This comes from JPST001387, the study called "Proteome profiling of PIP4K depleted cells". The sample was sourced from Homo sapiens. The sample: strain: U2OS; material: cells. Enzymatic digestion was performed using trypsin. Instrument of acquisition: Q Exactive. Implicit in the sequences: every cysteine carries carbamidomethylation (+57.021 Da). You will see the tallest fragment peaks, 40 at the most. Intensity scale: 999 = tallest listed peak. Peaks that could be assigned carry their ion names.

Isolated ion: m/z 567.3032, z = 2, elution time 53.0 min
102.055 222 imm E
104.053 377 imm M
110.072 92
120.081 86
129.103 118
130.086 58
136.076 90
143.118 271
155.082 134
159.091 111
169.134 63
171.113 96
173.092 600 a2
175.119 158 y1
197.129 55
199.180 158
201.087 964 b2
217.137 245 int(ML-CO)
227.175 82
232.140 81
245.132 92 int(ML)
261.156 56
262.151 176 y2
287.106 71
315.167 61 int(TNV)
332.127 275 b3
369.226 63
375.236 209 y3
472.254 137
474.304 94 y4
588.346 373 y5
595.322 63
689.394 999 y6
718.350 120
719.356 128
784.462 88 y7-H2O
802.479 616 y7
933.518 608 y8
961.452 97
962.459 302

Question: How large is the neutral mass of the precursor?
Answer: Applying (m/z − 1.00728) × 2 yields 1132.592 Da.

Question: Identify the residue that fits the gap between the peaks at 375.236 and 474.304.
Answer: With a residue mass of 99.068, valine (V) matches the gap of 99.068.

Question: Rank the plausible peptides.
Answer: AEMLTNVISR
Certainty: 99%

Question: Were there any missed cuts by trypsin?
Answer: None were missed.

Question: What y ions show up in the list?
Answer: y1, y2, y3, y4, y5, y6, y7 and y8.